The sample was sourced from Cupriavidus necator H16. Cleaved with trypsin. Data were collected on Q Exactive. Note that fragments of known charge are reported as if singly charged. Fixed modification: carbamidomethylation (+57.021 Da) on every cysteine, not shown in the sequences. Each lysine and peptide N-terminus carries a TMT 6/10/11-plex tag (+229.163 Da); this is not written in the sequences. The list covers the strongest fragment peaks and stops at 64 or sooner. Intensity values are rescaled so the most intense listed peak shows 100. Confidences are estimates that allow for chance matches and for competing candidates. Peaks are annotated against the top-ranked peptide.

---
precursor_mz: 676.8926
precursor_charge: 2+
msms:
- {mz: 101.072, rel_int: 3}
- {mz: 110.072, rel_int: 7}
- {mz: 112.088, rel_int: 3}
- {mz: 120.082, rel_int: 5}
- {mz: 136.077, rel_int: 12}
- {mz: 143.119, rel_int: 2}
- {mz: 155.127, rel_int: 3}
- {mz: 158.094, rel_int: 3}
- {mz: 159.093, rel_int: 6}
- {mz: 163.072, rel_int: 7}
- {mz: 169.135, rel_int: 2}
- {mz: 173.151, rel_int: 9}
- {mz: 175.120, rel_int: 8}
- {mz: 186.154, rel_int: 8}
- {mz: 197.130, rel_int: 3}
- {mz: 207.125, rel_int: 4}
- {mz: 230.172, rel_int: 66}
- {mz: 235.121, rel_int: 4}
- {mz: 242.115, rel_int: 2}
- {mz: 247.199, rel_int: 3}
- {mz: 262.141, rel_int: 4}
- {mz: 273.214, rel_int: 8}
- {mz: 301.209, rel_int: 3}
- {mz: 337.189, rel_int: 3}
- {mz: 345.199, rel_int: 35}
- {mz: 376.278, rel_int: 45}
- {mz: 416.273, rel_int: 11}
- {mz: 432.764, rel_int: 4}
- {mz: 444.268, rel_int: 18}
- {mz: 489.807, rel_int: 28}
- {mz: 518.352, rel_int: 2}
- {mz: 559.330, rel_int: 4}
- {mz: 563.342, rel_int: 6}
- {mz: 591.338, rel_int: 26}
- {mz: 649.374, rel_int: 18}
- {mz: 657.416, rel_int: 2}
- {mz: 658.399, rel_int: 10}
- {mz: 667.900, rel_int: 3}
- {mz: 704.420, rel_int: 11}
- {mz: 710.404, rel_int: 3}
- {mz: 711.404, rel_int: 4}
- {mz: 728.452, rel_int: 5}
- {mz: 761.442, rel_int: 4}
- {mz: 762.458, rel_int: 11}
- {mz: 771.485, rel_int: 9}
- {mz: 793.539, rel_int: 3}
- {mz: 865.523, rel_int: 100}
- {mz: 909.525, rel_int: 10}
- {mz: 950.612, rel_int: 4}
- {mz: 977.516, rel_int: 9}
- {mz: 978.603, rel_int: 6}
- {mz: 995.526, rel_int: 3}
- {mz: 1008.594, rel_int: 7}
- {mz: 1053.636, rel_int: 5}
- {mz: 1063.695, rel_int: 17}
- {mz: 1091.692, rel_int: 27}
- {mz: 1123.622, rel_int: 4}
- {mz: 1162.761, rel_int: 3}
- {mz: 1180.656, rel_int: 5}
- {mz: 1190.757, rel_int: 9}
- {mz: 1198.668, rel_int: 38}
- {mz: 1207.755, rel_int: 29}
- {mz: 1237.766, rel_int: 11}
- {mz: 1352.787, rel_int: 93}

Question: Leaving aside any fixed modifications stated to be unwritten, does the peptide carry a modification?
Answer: No modification to report.

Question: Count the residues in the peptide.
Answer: 8 residues.

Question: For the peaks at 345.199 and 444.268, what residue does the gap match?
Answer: Observed difference: 99.069. Matching residue: valine (V). Residue mass: 99.068.

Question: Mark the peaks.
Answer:
  376.28 y1+
  649.37 y4+
  762.46 y5+
  909.53 y6+
  1008.59 y7+
  345.20 b1+
  444.27 b2+
  591.34 b3+
  704.42 b4+
  761.44 b5+
  977.52 b7+
  416.27 a2+
  563.34 a3+
  1352.79 prec+
  120.08 imm(F)
  230.17 tag ion

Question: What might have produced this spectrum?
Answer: DVFLGTDK
Est. probability: 99%
Other candidates: none found

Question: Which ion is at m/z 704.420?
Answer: m/z 704.420 = b4+; the first 4 residues (DVFL), charge 1+.